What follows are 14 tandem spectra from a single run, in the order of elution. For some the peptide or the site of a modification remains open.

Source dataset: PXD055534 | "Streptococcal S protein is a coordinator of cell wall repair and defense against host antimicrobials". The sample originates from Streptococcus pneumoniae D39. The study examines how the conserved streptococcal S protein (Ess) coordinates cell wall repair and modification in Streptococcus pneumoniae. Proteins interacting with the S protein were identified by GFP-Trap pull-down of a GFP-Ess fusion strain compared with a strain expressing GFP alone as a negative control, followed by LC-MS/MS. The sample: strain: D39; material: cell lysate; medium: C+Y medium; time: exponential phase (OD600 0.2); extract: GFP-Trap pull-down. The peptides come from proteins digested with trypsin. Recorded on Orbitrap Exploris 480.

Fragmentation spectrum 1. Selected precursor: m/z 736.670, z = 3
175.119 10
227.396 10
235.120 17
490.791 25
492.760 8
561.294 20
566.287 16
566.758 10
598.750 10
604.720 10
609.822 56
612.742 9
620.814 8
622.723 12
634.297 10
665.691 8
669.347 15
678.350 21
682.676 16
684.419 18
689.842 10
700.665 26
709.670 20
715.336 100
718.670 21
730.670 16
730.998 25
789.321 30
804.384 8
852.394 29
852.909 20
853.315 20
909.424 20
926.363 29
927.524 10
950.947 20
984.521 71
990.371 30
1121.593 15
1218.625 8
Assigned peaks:
- 175.12: y1 +R
- 684.42: y7
- 984.52: y11
- 492.76: y11++
- 1121.59: y12 +H
- 561.29: y12++
- 1218.63: y13 +P
- 609.82: y13++
- 678.35: y14++ +H
- 852.39: y17++ +PND(+21.98)
- 909.42: y18++ +N
- 853.32: b8
- 990.37: b9 +H
- 612.74: b11++ +PH
- 669.35: y14-H2O++
- 715.34: precursor-CH4SO+++
- 730.67: precursor-H2O+++
- 731.00: precursor-NH3+++
- 235.12: int(HP)
Hits:
1) GSVM(+15.99)NPNDHPHGGGEGKAPVGR, carrying a sodium ion in place of a proton (+21.982 Da) at an undetermined site | uncertain

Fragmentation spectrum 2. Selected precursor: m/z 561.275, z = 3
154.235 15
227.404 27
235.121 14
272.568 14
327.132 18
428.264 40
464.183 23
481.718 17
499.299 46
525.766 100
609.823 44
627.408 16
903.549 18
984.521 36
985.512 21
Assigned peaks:
- 428.26: y4
- 499.30: y5 +A
- 984.52: y11
- 609.82: y13++ +PH
- 327.13: b3 +PND
- 464.18: b4 +H
- 235.12: int(HP)
Hits:
1) PNDHPHGGGEGKAPVGR | probable
Theoretical neutral mass: 1680.8081 Da; Cleavages seen: 5 of 16; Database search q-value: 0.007

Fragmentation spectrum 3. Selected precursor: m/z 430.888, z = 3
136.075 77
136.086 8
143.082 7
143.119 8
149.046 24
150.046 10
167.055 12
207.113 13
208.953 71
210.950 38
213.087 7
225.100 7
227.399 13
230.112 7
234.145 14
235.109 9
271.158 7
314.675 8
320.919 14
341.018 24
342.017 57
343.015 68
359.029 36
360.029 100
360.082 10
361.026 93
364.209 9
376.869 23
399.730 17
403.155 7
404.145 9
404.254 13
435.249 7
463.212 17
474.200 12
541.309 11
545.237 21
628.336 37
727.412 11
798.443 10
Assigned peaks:
- 234.15: y2 +SK
- 404.25: y4 +GI
- 541.31: y5 +H
- 271.16: y5++
- 628.34: y6 +S
- 314.68: y6++
- 727.41: y7 +V
- 364.21: y7++
- 798.44: y8 +A
- 399.73: y8++
- 435.25: y9++ +A
- 403.16: b3-H2O
- 404.15: b3-NH3
- 474.20: b4-H2O
- 545.24: b5-H2O
- 463.21: b9-H2O++
- 230.11: a2
- 136.08: Imm-Y
Hits:
1) QEYAAVSHGISK as its M+1 isotope | secure
Theoretical neutral mass: 1288.6412 Da; Cleavages seen: 7 of 11; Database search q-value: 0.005

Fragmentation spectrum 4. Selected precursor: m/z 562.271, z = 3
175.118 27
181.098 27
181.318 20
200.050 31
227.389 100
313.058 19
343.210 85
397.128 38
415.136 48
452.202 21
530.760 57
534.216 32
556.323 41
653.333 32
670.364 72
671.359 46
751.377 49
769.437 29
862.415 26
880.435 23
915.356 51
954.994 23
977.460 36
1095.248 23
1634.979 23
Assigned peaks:
- 175.12: y1 +R
- 343.21: y3 +PA
- 556.32: y5 +NV
- 670.36: y6 +N
- 769.44: y7 +V
- 452.20: b3 +WHQ
- 653.33: y6-NH3
Hits:
1) WHQDYGQVNNVPAR as its M+1 isotope | probable
Theoretical neutral mass: 1682.7914 Da; Cleavages seen: 6 of 13; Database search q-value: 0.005

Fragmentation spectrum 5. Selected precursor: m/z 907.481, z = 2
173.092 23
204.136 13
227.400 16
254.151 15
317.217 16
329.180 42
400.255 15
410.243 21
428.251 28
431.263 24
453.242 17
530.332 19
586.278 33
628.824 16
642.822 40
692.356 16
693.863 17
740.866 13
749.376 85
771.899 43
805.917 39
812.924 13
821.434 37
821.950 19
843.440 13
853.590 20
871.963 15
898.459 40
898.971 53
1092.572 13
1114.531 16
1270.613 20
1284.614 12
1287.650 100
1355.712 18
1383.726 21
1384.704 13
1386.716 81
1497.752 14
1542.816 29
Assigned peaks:
- 204.14: y2 +GK
- 317.22: y3 +L
- 431.26: y4 +N
- 530.33: y5 +V
- 1287.65: y12
- 1386.72: y13 +V
- 693.86: y13++
- 1542.82: y15 +GV
- 771.90: y15++
- 821.43: y16++ +V
- 871.96: y17++ +T
- 173.09: b2 +AT
- 329.18: b4 +VG
- 428.25: b5 +V
- 1114.53: b11
- 586.28: b12++ +G
- 1284.61: b13 +L
- 642.82: b13++
- 1383.73: b14 +V
- 692.36: b14++
- 1497.75: b15 +N
- 749.38: b15++
- 805.92: b16++ +L
- 1270.61: y12-NH3
- 812.92: y16-NH3++
- 254.15: b3-H2O
- 410.24: b5-H2O
- 740.87: b15-NH3++
- 400.26: a5
- 1355.71: a14
- 898.97: precursor-NH3++
Hits:
1) ATVGVVGNEQHGLVNLGK, carrying a sodium ion in place of a proton (+21.982 Da) at an undetermined site | probable

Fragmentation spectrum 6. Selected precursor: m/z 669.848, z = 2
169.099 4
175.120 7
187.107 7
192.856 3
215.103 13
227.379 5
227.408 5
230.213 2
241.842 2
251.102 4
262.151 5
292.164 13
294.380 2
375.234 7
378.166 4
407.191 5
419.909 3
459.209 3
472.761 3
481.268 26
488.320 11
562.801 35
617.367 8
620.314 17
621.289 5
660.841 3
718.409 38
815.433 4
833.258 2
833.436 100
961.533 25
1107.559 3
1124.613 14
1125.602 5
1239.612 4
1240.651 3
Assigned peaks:
- 175.12: y1 +R
- 262.15: y2 +S
- 375.23: y3 +L
- 488.32: y4 +L
- 617.37: y5 +E
- 718.41: y6 +T
- 833.44: y7 +D
- 961.53: y8 +K
- 481.27: y8++
- 562.80: y9++ +Y
- 1239.61: y10 +D
- 620.31: y10++
- 215.10: b2 +VD
- 378.17: b3 +Y
- 621.29: b5 +KD
- 815.43: y7-H2O
- 472.76: y8-NH3++
- 1107.56: y9-NH3
- 187.11: a2
- 660.84: precursor-H2O++
- 292.16: int(YK)
- 407.19: int(DYK)
- 459.21: int(DTEL)
Hits:
1) VDYKDTELLSR | secure
Theoretical neutral mass: 1337.6827 Da; Cleavages seen: 10 of 10; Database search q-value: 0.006

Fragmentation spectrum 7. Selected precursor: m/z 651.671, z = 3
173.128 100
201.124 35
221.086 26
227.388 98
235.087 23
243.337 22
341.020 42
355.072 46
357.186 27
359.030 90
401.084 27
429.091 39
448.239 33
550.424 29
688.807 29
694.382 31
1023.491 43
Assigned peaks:
- 448.24: y4
- 694.38: y6 +FV
- 1023.49: y9 +NNT
- 201.12: b2 +SL
- 173.13: a2
Hits:
1) SLSSVDAAVVNNTFVTEAK as its M+1 isotope | uncertain

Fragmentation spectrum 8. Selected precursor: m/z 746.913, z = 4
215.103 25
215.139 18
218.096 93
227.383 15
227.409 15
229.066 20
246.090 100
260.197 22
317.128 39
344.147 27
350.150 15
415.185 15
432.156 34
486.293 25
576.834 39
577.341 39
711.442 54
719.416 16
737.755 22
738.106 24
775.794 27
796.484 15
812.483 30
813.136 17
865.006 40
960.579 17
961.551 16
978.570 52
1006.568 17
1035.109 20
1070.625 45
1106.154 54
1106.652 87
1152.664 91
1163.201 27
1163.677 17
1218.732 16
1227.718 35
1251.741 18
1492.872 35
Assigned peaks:
- 260.20: y2 +LK
- 486.29: y4 +PE
- 711.44: y6 +PK
- 812.48: y7 +T
- 1152.66: y10 +PDK
- 576.83: y10++
- 1251.74: y11 +V
- 1492.87: y14 +AGI
- 796.48: y15++ +V
- 865.01: y16++ +H
- 978.57: y18++ +NI
- 1035.11: y19++ +I
- 1070.63: y20++ +A
- 1106.15: y21++ +A
- 246.09: b2 +NM
- 317.13: b3 +A
- 432.16: b4 +D
- 229.07: b2-NH3
- 218.10: a2
- 215.10: int(DV)
- 344.15: int(DVE)
- 415.19: int(ADVE)
- 577.34: y10++ isotope
- 1106.65: y21++ isotope
Hits:
1) NMADVELAAINIHVAGIVPDKTPKPELK as its M+1 isotope | secure
Theoretical neutral mass: 2982.6212 Da; Cleavages seen: 16 of 27; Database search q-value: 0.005

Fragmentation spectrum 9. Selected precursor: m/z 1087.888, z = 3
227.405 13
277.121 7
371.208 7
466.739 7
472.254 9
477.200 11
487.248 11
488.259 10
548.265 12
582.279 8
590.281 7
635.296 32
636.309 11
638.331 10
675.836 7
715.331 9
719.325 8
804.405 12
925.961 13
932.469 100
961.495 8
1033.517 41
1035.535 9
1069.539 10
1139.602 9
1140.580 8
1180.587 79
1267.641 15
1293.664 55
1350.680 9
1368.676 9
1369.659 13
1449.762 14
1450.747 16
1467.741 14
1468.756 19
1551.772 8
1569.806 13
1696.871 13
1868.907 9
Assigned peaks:
- 548.27: y5
- 635.30: y6 +S
- 932.47: y9 +PSI
- 466.74: y9++
- 1033.52: y10 +T
- 1180.59: y11 +F
- 1293.66: y12 +I
- 1449.76: y14 +GV
- 477.20: b4
- 590.28: b5 +I
- 719.33: b6 +E
- 1267.64: b11
- 1368.68: b12 +T
- 1467.74: b13 +V
- 1696.87: b16 +TGA
- 582.28: y11-NH3++
- 638.33: y12-H2O++
- 1350.68: b12-H2O
- 675.84: b12-H2O++
- 1450.75: b13-NH3
- 1551.77: b14-NH3
- 804.41: b15-H2O++
- 925.96: b19-NH3++
- 1468.76: b13 isotope
Hits:
1) AFEEIEIGHIQTVTGAGGGVIFTPSISSQDAK as its M+2 isotope | probable
Theoretical neutral mass: 3258.6408 Da; Cleavages seen: 14 of 31

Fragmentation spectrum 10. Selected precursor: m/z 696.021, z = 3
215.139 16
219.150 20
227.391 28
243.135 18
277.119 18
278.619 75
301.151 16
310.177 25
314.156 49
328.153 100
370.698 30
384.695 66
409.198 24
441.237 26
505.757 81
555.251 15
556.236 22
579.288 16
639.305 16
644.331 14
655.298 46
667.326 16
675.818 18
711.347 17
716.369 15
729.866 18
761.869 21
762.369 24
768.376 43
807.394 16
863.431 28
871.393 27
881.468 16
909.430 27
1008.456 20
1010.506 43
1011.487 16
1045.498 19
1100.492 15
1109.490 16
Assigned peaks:
- 667.33: y5
- 909.43: y8 +NGA
- 716.37: b6
- 863.43: b7 +F
- 807.39: y14-H2O++
Hits:
1) DLKPDFFVTLNGAYIEDK as its M+1 isotope | uncertain

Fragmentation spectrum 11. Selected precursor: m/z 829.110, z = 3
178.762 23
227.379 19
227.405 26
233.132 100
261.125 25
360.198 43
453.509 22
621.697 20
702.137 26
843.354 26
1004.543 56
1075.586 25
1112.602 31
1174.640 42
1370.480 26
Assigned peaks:
- 1004.54: y9
- 1075.59: y10 +A
- 1174.64: y11 +V
- 1112.60: y22++
- 261.13: b2 +M(+15.99)I
- 360.20: b3 +V
- 233.13: a2
Hits:
1) M(+15.99)IVSAGEVGHSIIVAPQDLASFVK as its M+1 isotope | uncertain

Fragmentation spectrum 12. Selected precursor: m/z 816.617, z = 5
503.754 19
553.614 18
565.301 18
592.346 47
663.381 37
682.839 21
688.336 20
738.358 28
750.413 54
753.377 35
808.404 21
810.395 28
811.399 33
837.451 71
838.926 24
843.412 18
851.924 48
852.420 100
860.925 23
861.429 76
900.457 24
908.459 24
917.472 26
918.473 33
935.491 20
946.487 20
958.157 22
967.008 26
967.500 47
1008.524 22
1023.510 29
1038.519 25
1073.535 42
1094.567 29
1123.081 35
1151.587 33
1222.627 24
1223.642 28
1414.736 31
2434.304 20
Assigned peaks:
- 592.35: y6
- 663.38: y7 +A
- 750.41: y8 +S
- 837.45: y9 +S
- 1023.51: y10 +W
- 1094.57: y11 +A
- 1073.54: y21++
- 1123.08: y22++ +V
- 935.49: b9
- 753.38: b14++
- 810.40: b15++ +N
- 860.93: b16++ +T
- 917.47: b17++ +I
- 967.01: b18++ +V
- 503.75: y10-NH3++
- 918.47: b9-NH3
- 851.92: b16-H2O++
- 852.42: b16-NH3++
- 908.46: b17-H2O++
- 861.43: b16++ isotope
Hits:
1) NIESGIAHIHATFNNTIVMITDVHGNAIAWSSAGALGFK as its M+1 isotope | probable
Theoretical neutral mass: 4077.0531 Da; Cleavages seen: 12 of 38; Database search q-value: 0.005

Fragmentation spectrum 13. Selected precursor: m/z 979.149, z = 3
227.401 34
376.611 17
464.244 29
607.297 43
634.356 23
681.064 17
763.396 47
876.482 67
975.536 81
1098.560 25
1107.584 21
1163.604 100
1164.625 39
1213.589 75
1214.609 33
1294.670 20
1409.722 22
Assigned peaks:
- 464.24: y4
- 634.36: y6 +GI
- 763.40: y7 +E
- 876.48: y8 +I
- 975.54: y9 +V
- 1163.60: y11 +GM
- 1294.67: y12 +M
- 1098.56: b12
- 1213.59: b13 +D
- 607.30: b13++
Hits:
1) AGDALGRGESLADIEANMGMVIEGISTTR as its M+1 isotope | probable
Theoretical neutral mass: 2933.4223 Da; Cleavages seen: 9 of 28; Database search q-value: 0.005

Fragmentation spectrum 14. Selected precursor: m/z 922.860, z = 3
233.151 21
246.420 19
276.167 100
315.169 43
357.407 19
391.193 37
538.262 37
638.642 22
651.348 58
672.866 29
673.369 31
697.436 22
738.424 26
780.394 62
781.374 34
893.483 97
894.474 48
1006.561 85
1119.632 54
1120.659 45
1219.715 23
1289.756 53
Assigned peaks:
- 276.17: y2 +TR
- 391.19: y3 +D
- 538.26: y4 +F
- 651.35: y5 +L
- 780.39: y6 +E
- 893.48: y7 +I
- 1006.56: y8 +L
- 1119.63: y9 +L
- 1289.76: y11 +AV
- 315.17: b3 +NSL
Hits:
1) NSLFGFLGGAVVTVIAVLLIELFDTR as its M+2 isotope | probable
Theoretical neutral mass: 2763.5575 Da; Cleavages seen: 10 of 25